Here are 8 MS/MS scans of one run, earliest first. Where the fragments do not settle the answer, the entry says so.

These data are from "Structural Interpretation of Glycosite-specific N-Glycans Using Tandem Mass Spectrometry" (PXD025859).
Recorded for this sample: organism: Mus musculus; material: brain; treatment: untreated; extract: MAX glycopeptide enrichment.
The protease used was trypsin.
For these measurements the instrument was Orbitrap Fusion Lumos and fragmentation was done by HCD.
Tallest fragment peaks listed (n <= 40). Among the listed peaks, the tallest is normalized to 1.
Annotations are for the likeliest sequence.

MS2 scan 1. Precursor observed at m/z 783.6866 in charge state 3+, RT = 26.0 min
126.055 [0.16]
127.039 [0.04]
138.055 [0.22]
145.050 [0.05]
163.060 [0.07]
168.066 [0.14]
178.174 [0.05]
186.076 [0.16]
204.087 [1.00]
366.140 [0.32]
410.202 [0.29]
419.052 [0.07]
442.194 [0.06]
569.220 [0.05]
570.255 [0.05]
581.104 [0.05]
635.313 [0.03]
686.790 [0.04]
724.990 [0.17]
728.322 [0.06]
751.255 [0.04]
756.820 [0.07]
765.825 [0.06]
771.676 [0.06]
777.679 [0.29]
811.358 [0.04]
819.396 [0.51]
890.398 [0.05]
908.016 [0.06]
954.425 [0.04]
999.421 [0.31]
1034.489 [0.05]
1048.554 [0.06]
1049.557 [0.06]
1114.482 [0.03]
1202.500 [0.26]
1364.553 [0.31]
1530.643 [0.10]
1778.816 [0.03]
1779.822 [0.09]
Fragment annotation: 635.31: y7, 819.40: y9 +PS, 410.20: y9^2+, 1034.49: y12 +GGT, 811.36: y20^2+, 890.40: y22^2+ +GT, 954.43: y23^2+ +Q, 442.19: b5, 570.26: b6 +Q, 728.32: b8 +GT, 1114.48: b13, 1530.64: b19, 777.68: precursor-H2O^3+
Ranked matches:
* ASPGEQGTGGGSQGGSGGTPSGTAGSSR (good)
Modifications: none; Explained intensity: 28%; Measured neutral mass: 2348.038 Da

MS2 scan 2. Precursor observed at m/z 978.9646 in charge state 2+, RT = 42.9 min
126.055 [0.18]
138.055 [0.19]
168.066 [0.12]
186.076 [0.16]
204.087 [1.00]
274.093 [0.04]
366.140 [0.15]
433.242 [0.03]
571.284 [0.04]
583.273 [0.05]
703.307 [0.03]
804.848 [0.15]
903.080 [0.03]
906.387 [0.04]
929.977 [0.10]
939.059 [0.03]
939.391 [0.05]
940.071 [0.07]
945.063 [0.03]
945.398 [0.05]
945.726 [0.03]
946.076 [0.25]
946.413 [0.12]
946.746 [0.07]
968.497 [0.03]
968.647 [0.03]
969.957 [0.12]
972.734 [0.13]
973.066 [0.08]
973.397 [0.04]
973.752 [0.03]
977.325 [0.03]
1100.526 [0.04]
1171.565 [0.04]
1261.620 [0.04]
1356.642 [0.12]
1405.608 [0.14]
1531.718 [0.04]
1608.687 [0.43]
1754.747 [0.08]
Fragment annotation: 571.28: y5, 1100.53: y10, 1171.57: y11 +A, 1356.64: y13 +GQ, 583.27: b6-H2O, 969.96: precursor-H2O^2+
Ranked matches:
* AEEATVGQAEEATVGHTEK (tentative)
Measured neutral mass: 1955.915 Da

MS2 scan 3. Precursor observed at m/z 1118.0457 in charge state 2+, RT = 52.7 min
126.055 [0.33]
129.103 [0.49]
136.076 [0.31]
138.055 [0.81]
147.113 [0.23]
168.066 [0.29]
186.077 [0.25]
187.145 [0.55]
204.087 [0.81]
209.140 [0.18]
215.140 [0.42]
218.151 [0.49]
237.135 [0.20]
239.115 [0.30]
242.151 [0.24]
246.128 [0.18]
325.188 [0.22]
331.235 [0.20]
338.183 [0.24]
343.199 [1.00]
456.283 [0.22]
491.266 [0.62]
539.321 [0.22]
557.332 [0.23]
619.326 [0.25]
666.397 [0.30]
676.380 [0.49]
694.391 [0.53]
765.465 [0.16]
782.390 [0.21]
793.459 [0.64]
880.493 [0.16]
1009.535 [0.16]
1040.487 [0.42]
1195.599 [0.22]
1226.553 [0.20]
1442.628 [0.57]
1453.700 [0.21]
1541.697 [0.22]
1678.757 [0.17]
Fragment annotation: 147.11: y1 +K, 218.15: y2 +A, 331.24: y3 +I, 491.27: y4 +C[Carbamidomethyl], 619.33: y5 +Q, 782.39: y6 +Y, 1040.49: y9 +SGN, 1226.55: y11 +AD, 1442.63: y13 +SE, 1541.70: y14 +V, 1678.76: y15 +H, 215.14: b2 +TL, 343.20: b3 +Q, 456.28: b4 +I, 557.33: b5 +T, 694.39: b6 +H, 793.46: b7 +V, 880.49: b8 +S, 1009.54: b9 +E, 1195.60: b11 +AD, 1453.70: b14 +SGN, 129.10: y1-H2O, 325.19: b3-H2O, 539.32: b5-H2O, 676.38: b6-H2O, 187.15: a2, 666.40: a6, 765.47: a7, 209.14: internal-HV-CO, 237.14: internal-HV, 239.12: internal-TH, 242.15: internal-LQ, 338.18: internal-THV, 136.08: Imm-Y
Ranked matches:
* TLQITHVSEADSGNYQC[Carbamidomethyl]IAK (firm)
Modifications: carbamidomethylation on C17; Explained intensity: 81%; Measured neutral mass: 2234.077 Da

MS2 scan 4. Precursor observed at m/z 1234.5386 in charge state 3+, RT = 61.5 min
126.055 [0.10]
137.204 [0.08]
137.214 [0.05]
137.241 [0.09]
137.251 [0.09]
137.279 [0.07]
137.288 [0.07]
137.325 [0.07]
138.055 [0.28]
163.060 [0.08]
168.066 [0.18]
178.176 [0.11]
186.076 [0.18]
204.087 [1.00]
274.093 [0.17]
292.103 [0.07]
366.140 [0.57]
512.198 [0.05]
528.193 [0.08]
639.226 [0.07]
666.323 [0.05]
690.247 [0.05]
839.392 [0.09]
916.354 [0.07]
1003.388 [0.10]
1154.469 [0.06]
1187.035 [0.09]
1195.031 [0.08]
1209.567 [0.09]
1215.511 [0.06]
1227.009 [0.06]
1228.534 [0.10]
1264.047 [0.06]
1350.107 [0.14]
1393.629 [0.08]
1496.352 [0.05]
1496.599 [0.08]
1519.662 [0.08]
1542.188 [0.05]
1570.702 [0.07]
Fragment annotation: 666.32: y5, 1209.57: y10, 839.39: y15^2+, 1350.11: y26^2+, 1393.63: y27^2+ +S, 1542.19: y30^2+ +PEA, 1570.70: y31^2+ +G, 916.35: b9, 1003.39: b10 +S, 1154.47: b24^2+, 1228.53: precursor-H2O^3+
Ranked matches:
* SSEEEGPEASPGGMHEAGGEVGPEGQETAEITDFQR (tentative)
Measured neutral mass: 3700.594 Da

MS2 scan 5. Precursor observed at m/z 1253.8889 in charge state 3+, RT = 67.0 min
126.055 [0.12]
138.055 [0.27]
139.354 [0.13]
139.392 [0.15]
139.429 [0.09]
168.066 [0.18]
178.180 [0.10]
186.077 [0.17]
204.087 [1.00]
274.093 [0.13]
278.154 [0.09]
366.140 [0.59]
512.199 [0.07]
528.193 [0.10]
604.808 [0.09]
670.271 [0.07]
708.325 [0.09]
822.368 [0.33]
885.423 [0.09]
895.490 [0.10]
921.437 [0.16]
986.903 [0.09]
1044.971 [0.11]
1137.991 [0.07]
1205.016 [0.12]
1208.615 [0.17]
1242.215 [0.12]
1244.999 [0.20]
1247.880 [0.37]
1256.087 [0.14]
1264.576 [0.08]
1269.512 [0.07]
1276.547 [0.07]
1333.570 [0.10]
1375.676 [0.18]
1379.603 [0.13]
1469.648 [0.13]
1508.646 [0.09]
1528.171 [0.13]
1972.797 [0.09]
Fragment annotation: 278.15: y2 +MK, 708.33: y6, 822.37: y7 +N, 921.44: y8 +V, 1264.58: y11 +DDL, 1379.60: y12 +D, 1508.65: y13 +E, 1972.80: y17, 986.90: y17^2+, 1528.17: y28^2+, 1044.97: b21^2+, 1469.65: b28^2+, 885.42: b18-H2O^2+, 1247.88: precursor-H2O^3+
Ranked matches:
* QTSDSSVGVNHVSSTTSLGEDYEDDDLVNSDEVMK (good)
Modifications: none; Explained intensity: 30%; Measured neutral mass: 3758.645 Da

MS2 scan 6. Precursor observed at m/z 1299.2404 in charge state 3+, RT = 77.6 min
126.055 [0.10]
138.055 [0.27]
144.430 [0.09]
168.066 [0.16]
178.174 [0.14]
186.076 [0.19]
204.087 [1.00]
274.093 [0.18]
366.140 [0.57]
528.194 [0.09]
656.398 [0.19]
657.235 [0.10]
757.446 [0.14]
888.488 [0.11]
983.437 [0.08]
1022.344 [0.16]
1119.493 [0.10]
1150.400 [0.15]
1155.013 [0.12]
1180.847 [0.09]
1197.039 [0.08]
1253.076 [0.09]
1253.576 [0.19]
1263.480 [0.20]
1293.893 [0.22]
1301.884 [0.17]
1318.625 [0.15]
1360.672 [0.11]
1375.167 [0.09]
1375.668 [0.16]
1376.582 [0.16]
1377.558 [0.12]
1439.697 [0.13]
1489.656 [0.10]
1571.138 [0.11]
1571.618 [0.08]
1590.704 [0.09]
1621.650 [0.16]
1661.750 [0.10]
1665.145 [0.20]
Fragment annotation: 656.40: y6, 757.45: y7 +T, 888.49: y8 +M
Ranked matches:
* IDEPNTPYHNMIGDDEDAYSDSEGNEVMTPDILAK (tentative)
Measured neutral mass: 3894.699 Da

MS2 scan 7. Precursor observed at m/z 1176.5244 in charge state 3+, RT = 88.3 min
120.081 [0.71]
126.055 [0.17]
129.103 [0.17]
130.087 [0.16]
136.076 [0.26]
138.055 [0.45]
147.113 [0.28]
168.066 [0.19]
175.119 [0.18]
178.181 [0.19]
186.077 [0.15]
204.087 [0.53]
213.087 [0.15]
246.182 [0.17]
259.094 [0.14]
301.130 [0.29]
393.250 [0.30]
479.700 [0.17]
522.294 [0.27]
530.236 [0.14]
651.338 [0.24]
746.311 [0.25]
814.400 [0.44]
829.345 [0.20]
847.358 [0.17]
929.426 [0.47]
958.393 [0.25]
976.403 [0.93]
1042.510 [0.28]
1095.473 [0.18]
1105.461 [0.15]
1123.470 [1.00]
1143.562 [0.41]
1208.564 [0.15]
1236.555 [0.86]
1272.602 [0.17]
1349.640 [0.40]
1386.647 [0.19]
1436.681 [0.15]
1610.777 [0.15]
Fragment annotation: 147.11: y1 +K, 246.18: y2 +V, 393.25: y3 +F, 522.29: y4 +E, 651.34: y5 +E, 814.40: y6 +Y, 929.43: y7 +D, 1042.51: y8 +L, 1143.56: y9 +T, 1272.60: y10 +E, 1386.65: y11 +N, 301.13: b2 +HY, 530.24: b4 +TQ, 746.31: b6 +SE, 847.36: b7 +T, 976.40: b8 +E, 1123.47: b9 +F, 1236.56: b10 +L, 1349.64: b11 +L, 1436.68: b12 +S, 129.10: y1-H2O, 130.09: y1-NH3, 829.35: b7-H2O, 958.39: b8-H2O, 479.70: b8-H2O^2+, 1105.46: b9-H2O, 1095.47: a9, 1208.56: a10, 259.09: internal-EE, 120.08: Imm-F, 136.08: Imm-Y
Ranked matches:
* HYTQSETEFLLSC[Carbamidomethyl]AETDENETLDYEEFVK (firm)
Modifications: carbamidomethylation on C13; Explained intensity: 82%; Measured neutral mass: 3526.551 Da

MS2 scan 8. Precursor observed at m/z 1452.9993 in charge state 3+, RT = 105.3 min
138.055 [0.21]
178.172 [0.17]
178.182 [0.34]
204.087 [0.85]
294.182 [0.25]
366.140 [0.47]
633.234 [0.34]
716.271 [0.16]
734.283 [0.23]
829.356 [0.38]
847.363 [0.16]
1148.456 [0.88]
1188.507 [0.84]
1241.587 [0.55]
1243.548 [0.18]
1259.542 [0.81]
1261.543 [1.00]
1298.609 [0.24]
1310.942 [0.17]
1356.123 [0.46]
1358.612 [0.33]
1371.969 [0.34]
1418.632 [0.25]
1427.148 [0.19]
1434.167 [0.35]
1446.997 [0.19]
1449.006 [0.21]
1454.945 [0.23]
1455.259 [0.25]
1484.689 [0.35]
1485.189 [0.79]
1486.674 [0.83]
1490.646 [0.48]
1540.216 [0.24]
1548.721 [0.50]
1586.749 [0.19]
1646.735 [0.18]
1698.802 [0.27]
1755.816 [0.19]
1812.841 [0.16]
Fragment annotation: 1755.82: y32^2+, 847.36: b8, 1188.51: b11 +TSH[Oxidation], 1259.54: b12 +A, 1358.61: b13 +V, 829.36: b8-H2O, 1447.00: precursor-H2O^3+
Ranked matches:
* [Gln->pyro-Glu]-QIADFMASTSH[Oxidation]AVFPTSSMNFSMM[Oxidation]TPINDLHTADSLNLAK (speculative)
* [Gln->pyro-Glu]-QIADFM[Oxidation]ASTSHAVFPTSSMNFSMM[Oxidation]TPINDLHTADSLNLAK (speculative)
* [Gln->pyro-Glu]-QIADFMASTSH[Oxidation]AVFPTSSMNFSM[Oxidation]MTPINDLHTADSLNLAK (speculative)
* [Gln->pyro-Glu]-QIADFMASTSH[Oxidation]AVFPTSSM[Oxidation]NFSMMTPINDLHTADSLNLAK (speculative)
Positional isomers that this scan does not fully resolve.
Measured neutral mass: 4355.976 Da